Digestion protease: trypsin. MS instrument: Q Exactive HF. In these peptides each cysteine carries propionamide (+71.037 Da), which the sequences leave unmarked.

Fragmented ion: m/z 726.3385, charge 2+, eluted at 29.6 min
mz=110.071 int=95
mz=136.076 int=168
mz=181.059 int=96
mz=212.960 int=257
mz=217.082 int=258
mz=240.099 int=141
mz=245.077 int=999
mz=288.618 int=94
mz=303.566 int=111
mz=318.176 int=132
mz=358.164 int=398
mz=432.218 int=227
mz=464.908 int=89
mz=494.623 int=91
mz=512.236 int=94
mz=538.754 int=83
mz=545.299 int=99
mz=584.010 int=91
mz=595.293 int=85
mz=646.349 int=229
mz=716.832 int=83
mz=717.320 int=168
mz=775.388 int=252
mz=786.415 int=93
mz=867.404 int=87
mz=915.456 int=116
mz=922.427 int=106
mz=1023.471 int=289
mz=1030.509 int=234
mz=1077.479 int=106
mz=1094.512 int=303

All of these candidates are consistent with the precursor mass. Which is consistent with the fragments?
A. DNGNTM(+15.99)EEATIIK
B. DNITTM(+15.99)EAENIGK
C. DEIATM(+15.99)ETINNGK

C
Ion types: b and y; matched: 0 for A, 0 for B and 11 for C.

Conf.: 0.99
Identified fragments: 245.08 is b2 | 358.16 is b3 | 1094.51 is y10 | 1023.47 is y9 | 217.08 is a2 | 775.39 is y7 | 1030.51 is y10-CH4SO | 646.35 is y6 | 432.22 is y4 | 717.32 is precursor-H2O^2+ | 318.18 is y3 | 1077.48 is y10-NH3 | 922.43 is y8 | 545.30 is y5 | 512.24 is y9^2+ | 595.29 is y11-H2O^2+ | 538.75 is y10-H2O^2+